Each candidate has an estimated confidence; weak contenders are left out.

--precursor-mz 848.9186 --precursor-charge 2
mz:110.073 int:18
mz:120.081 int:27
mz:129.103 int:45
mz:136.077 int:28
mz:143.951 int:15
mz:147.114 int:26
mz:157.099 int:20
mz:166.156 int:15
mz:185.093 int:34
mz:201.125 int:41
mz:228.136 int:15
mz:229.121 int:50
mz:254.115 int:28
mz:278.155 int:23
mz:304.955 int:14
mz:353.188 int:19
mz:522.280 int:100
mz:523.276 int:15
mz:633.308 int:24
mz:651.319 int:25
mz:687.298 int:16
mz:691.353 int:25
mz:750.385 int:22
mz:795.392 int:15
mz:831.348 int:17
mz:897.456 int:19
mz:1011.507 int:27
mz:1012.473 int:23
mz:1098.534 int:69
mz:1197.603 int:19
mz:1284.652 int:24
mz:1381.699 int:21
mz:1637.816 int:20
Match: VESPSVSNFVEPFMK (99%)
PTMs: none
Elemental formula: C77H117N17O24S
Share of listed intensity explained: 71%
Backbone bonds with an ion: 12 of 14
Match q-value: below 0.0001
From protein: Saccharolysin (PRD1, P25375)
Residues: 71-85
Precursor neutral mass: 1695.823 Da
Peak assignments: 120.08 = Imm-F | 129.10 = y1-H2O | 147.11 = y1 | 157.10 = int. SP-CO | 185.09 = int. SP | 201.13 = a2 | 229.12 = b2 | 278.16 = y2 | 522.28 = y4 | 633.31 = y5-H2O | 651.32 = y5 | 691.35 = y12(2+) | 750.39 = y6 | 897.46 = y7 | 1011.51 = y8 | 1098.53 = y9 | 1197.60 = y10 | 1284.65 = y11 | 1381.70 = y12

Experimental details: Sample origin: Saccharomyces cerevisiae. Enzymatic digestion was performed using trypsin. Acquired with HCD fragmentation.